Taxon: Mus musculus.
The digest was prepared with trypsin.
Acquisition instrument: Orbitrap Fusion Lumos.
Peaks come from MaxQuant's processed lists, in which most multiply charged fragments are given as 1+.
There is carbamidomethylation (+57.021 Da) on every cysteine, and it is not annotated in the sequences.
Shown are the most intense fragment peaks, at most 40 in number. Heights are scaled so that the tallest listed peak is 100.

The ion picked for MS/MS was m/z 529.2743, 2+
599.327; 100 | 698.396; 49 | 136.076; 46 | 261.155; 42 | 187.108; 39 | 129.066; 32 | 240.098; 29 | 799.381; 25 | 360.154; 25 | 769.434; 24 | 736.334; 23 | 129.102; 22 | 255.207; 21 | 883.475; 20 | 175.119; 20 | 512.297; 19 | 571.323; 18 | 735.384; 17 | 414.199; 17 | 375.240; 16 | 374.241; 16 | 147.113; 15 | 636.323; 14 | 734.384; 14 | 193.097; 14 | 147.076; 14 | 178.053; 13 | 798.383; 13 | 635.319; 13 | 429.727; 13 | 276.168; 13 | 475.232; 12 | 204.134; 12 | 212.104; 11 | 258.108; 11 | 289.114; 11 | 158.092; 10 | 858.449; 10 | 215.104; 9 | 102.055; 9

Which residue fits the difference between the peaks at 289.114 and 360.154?
Gap of 71.040 observed, consistent with residue mass 71.037 for alanine (A).

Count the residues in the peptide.
The peptide is 10 residues long.

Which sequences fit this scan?
SSNAVSHVTR
Est. probability: 99%
Close rivals: none found

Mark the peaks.
147.076 [a2]; 158.092 [y1-NH3]; 175.119 [y1]; 276.168 [y2]; 289.114 [b3]; 360.154 [b4]; 375.240 [y3]; 512.297 [y4]; 599.327 [y5]; 698.396 [y6]; 769.434 [y7]; 883.475 [y8]

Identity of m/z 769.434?
The m/z 769.434 peak is y7, meaning the last 7 residues (AVSHVTR), charge 1+.